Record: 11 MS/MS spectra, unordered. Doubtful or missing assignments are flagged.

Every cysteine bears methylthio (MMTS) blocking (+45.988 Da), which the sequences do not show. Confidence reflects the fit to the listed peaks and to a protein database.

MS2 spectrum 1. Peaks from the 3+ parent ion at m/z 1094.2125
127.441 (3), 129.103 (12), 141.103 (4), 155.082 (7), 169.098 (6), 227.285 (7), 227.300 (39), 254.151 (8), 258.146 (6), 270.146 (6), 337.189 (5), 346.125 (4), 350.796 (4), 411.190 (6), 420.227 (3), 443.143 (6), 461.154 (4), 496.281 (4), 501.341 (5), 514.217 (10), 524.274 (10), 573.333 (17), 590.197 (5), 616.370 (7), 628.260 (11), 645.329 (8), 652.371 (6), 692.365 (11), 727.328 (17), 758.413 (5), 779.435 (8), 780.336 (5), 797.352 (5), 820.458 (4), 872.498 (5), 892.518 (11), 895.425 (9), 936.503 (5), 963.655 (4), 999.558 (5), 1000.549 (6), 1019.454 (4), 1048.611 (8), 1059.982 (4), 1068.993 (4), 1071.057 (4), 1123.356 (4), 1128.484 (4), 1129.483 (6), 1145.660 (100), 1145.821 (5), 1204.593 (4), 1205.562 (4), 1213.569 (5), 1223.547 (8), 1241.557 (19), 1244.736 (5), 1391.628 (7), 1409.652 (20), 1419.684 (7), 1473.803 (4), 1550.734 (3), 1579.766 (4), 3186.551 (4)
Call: EDSEEKPPSELPAPATEDNVPGVLYDLLQK, probability 0.90
Formula: C144H226N34O53 | Theoretical neutral mass: 3279.6034 Da | Backbone bonds with an ion: 13 of 29 | Observed mass: 3279.616 Da
Matched peaks:
1145.660  y(10)
1409.652  b(13)
1241.557  b(11)
573.333  y(10) 2+
129.103  y(1)-H2O
628.260  int. PATEDN
892.518  y(7)
514.217  int. PATED
524.274  int. PPSEL
895.425  b(17)-H2O 2+
254.151  int. VPG
779.435  y(6)
1223.547  b(11)-H2O
645.329  int. PGVLYD
1048.611  y(9)
616.370  y(5)
1391.628  b(13)-H2O
155.082  int. PG
169.098  int. PA
258.146  y(2)-NH3
443.143  b(4)-H2O
270.146  int. PAT
411.190  int. PPSE
1244.736  y(11)
337.189  int. PAPA
936.503  y(17) 2+
501.341  y(4)
590.197  b(5)
1213.569  a(11)
1128.484  b(10)
1059.982  b(20)-NH3 2+
1473.803  y(13)
461.154  b(4)
346.125  int. SEE
141.103  int. PA-CO

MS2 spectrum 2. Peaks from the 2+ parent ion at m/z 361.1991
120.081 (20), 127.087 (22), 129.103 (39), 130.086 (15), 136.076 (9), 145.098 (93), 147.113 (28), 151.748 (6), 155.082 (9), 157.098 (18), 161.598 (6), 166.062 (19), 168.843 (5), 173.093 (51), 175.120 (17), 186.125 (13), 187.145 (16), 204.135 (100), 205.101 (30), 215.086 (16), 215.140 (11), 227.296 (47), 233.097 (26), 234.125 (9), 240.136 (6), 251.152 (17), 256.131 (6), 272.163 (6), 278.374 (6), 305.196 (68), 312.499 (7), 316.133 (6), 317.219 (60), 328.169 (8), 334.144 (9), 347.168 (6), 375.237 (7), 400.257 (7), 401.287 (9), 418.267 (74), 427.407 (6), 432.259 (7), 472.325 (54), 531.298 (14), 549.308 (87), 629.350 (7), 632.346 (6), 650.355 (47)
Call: ATMTLGK, probability 0.98
Formula: C30H56N8O10S | Theoretical neutral mass: 720.3840 Da | Backbone bonds with an ion: 6 of 6 | Observed mass: 720.384 Da
Matched peaks:
204.135  y(2)
145.098  a(2)
549.308  y(5)
418.267  y(4)
317.219  y(3)
173.093  b(2)
650.355  y(6)
129.103  y(1)-H2O
205.101  int. TM-CO
147.113  y(1)
233.097  int. TM
215.086  int. TM-H2O
187.145  int. TL-CO
130.086  y(1)-NH3
531.298  y(5)-H2O
186.125  y(2)-H2O
215.140  int. TL
155.082  b(2)-H2O
334.144  int. TMT
400.257  y(4)-H2O
632.346  y(6)-H2O
272.163  int. TLG
316.133  int. TMT-H2O

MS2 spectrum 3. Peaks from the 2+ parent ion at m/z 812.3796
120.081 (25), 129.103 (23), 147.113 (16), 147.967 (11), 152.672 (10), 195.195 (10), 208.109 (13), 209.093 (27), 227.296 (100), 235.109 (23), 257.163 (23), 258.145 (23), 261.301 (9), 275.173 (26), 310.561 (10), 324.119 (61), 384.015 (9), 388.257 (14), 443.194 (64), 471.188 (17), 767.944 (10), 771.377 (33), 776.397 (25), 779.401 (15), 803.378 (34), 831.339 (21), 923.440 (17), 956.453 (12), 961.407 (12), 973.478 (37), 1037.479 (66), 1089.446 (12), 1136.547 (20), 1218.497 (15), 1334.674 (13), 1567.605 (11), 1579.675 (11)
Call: unknown
Observed mass: 1622.745 Da

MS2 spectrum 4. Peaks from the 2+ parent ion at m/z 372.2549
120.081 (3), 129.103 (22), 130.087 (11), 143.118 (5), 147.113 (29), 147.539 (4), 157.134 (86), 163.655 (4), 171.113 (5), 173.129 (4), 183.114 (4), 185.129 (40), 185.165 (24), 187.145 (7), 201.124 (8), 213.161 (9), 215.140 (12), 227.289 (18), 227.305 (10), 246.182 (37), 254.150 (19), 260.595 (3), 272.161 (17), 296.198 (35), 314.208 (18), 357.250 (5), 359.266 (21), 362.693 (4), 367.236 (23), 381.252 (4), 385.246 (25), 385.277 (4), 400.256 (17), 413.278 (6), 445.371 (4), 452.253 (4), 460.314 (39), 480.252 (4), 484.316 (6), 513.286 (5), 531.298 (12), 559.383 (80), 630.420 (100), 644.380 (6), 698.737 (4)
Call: LAVTLVK, probability 0.95
Formula: C35H66N8O9 | Theoretical neutral mass: 742.4953 Da | Backbone bonds with an ion: 6 of 6 | Observed mass: 742.495 Da
Matched peaks:
630.420  y(6)
157.134  a(2)
559.383  y(5)
185.129  b(2)
460.314  y(4)
246.182  y(2)
296.198  int. VTL-H2O
147.113  y(1)
385.246  b(4)
185.165  int. LV-CO
367.236  b(4)-H2O
129.103  y(1)-H2O
359.266  y(3)
254.150  int. AVT-H2O
314.208  int. VTL
272.161  int. AVT
215.140  int. TL
130.087  y(1)-NH3
213.161  int. LV
201.124  int. VT
187.145  int. TL-CO
413.278  int. VTLV
171.113  int. AV
357.250  a(4)
143.118  int. AV-CO
183.114  int. VT-H2O
173.129  int. VT-CO

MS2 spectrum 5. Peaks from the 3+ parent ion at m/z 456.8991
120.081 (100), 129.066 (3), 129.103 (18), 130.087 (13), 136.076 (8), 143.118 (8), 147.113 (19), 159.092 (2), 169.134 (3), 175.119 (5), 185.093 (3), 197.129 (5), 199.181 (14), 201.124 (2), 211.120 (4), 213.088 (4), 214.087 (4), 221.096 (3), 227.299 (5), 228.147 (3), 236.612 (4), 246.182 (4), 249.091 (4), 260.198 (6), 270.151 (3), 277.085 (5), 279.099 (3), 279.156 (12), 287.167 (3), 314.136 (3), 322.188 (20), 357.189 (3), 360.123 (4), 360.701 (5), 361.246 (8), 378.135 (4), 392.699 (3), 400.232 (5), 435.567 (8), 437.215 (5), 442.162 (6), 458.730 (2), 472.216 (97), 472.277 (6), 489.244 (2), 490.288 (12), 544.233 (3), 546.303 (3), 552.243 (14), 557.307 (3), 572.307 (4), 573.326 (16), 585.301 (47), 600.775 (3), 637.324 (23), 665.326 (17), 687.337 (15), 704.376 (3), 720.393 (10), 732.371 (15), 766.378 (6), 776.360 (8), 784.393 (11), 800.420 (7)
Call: no peptide assigned
Observed mass: 1367.675 Da

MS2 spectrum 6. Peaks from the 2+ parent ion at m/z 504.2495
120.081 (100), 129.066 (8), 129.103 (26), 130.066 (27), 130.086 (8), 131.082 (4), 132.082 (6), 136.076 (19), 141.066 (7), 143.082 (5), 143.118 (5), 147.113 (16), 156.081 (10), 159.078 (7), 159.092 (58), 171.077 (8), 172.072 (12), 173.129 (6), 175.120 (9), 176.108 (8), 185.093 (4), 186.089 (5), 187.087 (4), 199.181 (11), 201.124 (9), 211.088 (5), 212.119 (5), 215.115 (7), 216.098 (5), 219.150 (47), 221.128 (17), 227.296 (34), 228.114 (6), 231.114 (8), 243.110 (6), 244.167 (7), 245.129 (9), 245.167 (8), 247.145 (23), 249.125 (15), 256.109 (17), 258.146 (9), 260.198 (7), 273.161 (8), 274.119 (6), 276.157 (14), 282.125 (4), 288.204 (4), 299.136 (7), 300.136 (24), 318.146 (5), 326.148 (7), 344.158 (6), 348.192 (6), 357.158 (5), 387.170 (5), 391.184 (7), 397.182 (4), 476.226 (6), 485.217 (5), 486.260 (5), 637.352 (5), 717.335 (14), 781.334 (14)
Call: none found
Observed mass: 1006.484 Da

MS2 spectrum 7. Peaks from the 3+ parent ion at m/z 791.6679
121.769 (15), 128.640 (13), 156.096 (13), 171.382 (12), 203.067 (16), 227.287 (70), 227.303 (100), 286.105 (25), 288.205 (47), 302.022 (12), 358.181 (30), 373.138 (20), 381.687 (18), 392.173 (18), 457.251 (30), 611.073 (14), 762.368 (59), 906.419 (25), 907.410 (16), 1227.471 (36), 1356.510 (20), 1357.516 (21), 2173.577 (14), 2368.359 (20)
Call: no peptide assigned
Observed mass: 2371.982 Da

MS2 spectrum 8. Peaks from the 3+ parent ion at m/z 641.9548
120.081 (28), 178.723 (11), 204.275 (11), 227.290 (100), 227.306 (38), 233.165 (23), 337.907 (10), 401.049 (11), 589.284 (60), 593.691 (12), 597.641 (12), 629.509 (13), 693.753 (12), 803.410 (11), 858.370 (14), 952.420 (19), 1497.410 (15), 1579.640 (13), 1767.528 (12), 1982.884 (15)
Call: unidentified
Observed mass: 1922.843 Da

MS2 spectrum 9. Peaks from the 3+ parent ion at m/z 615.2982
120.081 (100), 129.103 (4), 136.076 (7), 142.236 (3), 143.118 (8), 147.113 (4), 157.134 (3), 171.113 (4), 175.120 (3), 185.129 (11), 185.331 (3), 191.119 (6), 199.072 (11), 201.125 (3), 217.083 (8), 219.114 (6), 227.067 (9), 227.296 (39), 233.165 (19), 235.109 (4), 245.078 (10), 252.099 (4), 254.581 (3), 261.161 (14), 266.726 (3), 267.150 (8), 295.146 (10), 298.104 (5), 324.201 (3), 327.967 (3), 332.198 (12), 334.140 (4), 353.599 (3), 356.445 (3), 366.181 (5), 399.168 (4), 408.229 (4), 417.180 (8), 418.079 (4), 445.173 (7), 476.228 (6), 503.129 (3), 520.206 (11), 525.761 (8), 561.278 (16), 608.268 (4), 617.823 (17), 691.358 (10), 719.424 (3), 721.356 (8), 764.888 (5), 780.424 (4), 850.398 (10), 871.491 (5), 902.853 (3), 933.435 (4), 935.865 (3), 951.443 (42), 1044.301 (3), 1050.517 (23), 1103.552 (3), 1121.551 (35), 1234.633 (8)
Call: none found
Observed mass: 1842.873 Da

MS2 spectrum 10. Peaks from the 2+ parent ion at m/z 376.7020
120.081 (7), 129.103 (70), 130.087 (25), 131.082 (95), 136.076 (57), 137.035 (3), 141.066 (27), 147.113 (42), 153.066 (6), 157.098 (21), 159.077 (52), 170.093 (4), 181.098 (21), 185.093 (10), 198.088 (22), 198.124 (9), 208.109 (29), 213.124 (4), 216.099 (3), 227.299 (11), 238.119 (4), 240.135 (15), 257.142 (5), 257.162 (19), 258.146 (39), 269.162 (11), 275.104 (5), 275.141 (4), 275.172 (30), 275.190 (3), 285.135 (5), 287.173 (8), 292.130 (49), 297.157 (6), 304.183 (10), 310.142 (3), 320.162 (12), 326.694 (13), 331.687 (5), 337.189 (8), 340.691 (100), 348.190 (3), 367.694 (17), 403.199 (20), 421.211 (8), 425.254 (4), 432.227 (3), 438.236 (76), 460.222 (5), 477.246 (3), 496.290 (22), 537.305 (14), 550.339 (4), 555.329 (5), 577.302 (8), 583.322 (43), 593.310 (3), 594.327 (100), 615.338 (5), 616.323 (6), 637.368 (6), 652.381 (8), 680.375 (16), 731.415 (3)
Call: GTGVYQK, probability 0.98
Formula: C33H53N9O11 | Theoretical neutral mass: 751.3865 Da | Backbone bonds with an ion: 6 of 6 | Source protein: Guanosine deaminase (GSDA, Q94BU8) | Observed mass: 751.389 Da
Matched peaks:
594.327  y(5)
131.082  a(2)
438.236  y(3)
129.103  y(1)-H2O
136.076  immonium Y
159.077  b(2)
292.130  int. YQ
147.113  y(1)
258.146  y(2)-NH3
275.172  y(2)
141.066  b(2)-H2O
130.087  y(1)-NH3
198.088  b(3)-H2O
157.098  int. GV
257.162  y(2)-H2O
367.694  parent-H2O 2+
537.305  y(4)
320.162  int. GVY
421.211  y(3)-NH3
577.302  y(5)-NH3
297.157  b(4)-H2O
460.222  b(5)-H2O
348.190  y(6) 2+
216.099  b(3)

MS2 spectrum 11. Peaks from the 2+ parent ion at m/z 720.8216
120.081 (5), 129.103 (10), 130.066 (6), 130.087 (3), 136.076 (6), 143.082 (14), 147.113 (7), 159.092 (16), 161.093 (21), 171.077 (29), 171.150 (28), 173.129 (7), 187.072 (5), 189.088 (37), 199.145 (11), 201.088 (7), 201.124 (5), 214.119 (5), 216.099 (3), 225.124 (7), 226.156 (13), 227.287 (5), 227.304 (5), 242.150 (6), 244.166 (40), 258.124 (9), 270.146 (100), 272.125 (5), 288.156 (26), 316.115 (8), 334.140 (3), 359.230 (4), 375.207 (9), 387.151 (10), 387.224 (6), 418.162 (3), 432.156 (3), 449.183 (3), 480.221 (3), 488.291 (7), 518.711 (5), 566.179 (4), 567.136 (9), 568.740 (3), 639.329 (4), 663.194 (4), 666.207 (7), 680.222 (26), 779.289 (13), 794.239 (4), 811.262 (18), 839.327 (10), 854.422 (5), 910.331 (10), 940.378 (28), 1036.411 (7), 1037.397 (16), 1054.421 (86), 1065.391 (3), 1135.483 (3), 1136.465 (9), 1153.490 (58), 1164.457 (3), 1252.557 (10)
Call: unidentified
Observed mass: 1439.629 Da

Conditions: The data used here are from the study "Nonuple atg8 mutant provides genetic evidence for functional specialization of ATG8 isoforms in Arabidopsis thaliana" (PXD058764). The sample was taken from Arabidopsis thaliana. Experimental condition: strain: Col-0; material: seedlings, 7-day-old; extract: streptavidin pull-down of biotinylated proteins, on-bead trypsin digest. Proteins were digested with trypsin. Fragment spectra were generated by HCD and measured on Orbitrap Exploris 480.